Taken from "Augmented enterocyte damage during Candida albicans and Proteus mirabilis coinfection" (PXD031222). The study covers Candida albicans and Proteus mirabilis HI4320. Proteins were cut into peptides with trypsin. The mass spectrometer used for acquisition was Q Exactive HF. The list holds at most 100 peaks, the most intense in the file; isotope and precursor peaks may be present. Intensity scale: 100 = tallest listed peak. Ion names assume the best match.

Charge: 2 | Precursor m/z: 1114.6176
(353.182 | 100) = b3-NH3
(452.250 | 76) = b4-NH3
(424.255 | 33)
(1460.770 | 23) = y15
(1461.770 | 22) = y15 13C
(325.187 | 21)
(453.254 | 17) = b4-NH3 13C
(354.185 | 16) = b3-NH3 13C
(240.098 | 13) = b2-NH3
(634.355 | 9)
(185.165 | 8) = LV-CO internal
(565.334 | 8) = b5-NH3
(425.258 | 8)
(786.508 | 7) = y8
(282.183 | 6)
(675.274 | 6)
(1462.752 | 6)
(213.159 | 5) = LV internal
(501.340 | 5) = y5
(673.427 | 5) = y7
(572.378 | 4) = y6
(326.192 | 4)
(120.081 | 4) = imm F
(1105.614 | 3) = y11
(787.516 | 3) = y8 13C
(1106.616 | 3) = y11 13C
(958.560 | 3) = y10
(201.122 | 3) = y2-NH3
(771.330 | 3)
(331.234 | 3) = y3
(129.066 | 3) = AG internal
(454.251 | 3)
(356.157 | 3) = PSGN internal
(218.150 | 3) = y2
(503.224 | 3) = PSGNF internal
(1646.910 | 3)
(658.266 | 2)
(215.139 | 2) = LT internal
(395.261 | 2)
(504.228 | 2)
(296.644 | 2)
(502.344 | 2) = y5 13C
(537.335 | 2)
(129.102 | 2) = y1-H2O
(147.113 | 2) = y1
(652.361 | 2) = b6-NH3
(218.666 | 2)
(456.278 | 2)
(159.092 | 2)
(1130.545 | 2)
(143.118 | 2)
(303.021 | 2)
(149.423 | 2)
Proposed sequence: QQLVISVPSGNFGDLTAGLLAK 90%
Theoretical neutral mass: 2227.2212 Da
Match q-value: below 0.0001
Protein match: Threonine synthase (thrC, B4F2U9)
Residues: 239-260
Species: Proteus mirabilis
Measured neutral mass: 2227.221 Da
Order not fixed by the main ion series: Q1-V7, P8-N11, G13-D14, G18-L19